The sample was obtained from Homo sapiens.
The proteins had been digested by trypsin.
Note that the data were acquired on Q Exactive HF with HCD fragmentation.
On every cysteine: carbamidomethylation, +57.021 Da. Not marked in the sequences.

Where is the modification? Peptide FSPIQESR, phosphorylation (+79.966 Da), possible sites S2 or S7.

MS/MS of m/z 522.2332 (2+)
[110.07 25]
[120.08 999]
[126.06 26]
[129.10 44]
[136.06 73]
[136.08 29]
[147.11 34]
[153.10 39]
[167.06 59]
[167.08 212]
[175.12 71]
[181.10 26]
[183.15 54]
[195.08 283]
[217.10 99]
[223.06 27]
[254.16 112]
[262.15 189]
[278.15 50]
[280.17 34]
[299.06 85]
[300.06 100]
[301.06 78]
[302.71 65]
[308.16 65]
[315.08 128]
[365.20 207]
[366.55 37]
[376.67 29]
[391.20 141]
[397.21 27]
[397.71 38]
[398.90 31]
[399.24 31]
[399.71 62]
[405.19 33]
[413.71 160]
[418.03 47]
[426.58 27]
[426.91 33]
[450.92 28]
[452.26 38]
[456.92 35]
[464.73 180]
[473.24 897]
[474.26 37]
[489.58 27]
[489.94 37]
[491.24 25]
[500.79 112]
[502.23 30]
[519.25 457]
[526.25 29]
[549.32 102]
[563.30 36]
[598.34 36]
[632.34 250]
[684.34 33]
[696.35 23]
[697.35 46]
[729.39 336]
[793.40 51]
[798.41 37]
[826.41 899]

Ion(s) y4 at 519.25, y5 at 632.34 and y6 at 729.39: match for S2, no match for S7. The location is S2: FS[Phospho]PIQESR.

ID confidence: 0.99
Peak identities:
ion	m/z
imm. F	120.08
precursor-H3PO4^2+	473.24
y4	519.25
y6	729.39
y5	632.34
y6^2+	365.20
y2	262.15
y3	391.20
b2	315.08
b2-H3PO4	217.10
y1	175.12
y5-NH3^2+	308.16
y7-H3PO4^2+	399.71
y7-H3PO4	798.41
b6-H3PO4	684.34
y4-NH3	502.23